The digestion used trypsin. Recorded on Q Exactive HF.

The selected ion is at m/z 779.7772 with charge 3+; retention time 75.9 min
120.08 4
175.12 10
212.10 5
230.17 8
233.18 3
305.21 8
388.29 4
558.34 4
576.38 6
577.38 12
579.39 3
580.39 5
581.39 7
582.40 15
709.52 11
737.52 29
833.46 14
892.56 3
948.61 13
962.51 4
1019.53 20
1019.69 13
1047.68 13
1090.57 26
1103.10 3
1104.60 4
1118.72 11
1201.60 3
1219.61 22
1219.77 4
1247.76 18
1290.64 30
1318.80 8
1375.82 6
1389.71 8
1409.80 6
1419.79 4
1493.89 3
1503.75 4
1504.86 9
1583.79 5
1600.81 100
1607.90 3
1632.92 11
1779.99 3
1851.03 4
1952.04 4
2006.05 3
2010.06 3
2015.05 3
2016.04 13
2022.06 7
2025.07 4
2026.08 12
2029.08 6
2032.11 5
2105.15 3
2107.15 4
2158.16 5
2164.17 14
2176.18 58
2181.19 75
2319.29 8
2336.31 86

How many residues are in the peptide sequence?
Peptide length = 16 residues.

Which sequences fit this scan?
  [TMTpro]-K[TMTpro]PNVAEAGEQFAQLAR, 0.99

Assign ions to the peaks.
y1 +R (175.12); y5 (558.34); y7 +QF (833.46); y8 +E (962.51); y9 +G (1019.53); y10 +A (1090.57); y11 +E (1219.61); y12 +A (1290.64); y13 +V (1389.71); y14 +N (1503.75); y15 +P (1600.81); b1 +[TMTpro]-K[TMTpro] (737.52); b3 +PN (948.61); b4 +V (1047.68); b5 +A (1118.72); b6 +E (1247.76); b7 +A (1318.80); b8 +G (1375.82); b9 +E (1504.86); b10 +Q (1632.92); b11 +F (1779.99); b12 +A (1851.03); y11-18 (1201.60); y15-17 (1583.79); a1 (709.52); a4 (1019.69); a6 (1219.77); int. PN (212.10); immonium F (120.08); tag ion (305.21)

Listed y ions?
y1, y5, y7, y8, y9, y10, y11, y12, y13, y14 and y15.

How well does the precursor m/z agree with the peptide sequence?
That is an error of 0.0 ppm, since the calculated m/z is 779.7772.